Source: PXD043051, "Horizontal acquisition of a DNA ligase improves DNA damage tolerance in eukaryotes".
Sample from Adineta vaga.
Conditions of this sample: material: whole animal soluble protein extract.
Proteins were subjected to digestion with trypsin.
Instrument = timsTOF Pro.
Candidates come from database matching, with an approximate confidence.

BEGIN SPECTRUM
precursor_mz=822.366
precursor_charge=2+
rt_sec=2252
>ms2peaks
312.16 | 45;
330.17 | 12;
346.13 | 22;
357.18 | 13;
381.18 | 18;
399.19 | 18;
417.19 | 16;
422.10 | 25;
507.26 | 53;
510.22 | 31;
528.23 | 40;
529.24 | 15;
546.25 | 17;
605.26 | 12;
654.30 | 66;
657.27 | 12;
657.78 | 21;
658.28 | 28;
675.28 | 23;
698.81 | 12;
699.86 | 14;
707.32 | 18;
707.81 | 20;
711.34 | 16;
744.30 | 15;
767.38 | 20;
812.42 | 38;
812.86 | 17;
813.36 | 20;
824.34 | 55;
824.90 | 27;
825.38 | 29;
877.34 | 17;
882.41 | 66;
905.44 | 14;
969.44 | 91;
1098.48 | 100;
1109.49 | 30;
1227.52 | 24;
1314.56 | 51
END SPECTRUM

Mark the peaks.
* 507.26 = y4
* 654.30 = y5
* 767.38 = y6
* 882.41 = y7
* 969.44 = y8
* 1098.48 = y9
* 1227.52 = y10
* 1314.56 = y11
* 657.78 = y11^2
* 707.32 = y12^2
* 330.17 = b3
* 417.19 = b4
* 546.25 = b5
* 675.28 = b6
* 877.34 = b8
* 905.44 = y8-CH4SO
* 605.26 = y10-H2O^2
* 698.81 = y12-NH3^2
* 312.16 = b3-H2O
* 399.19 = b4-H2O
* 528.23 = b5-H2O
* 657.27 = b6-H2O
* 744.30 = b7-H2O
* 813.36 = precursor-H2O^2
* 346.13 = int. SEE
* 658.28 = y11^2 iso1
* 707.81 = y12^2 iso1

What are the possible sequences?
ETVSEESDIM(ox)C(cam)LSK - 99%

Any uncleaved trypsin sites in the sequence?
None.

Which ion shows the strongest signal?
m/z 1098.48 is labelled y9, which refers to the last 9 residues (ESDIMCLSK), charge 1+.

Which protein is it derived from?
Elongation factor 2 (XAT740_LOCUS59250, A0A816GID8, Adineta ricciae), residues 152 to 165 (other genes whose proteins hold it: 19).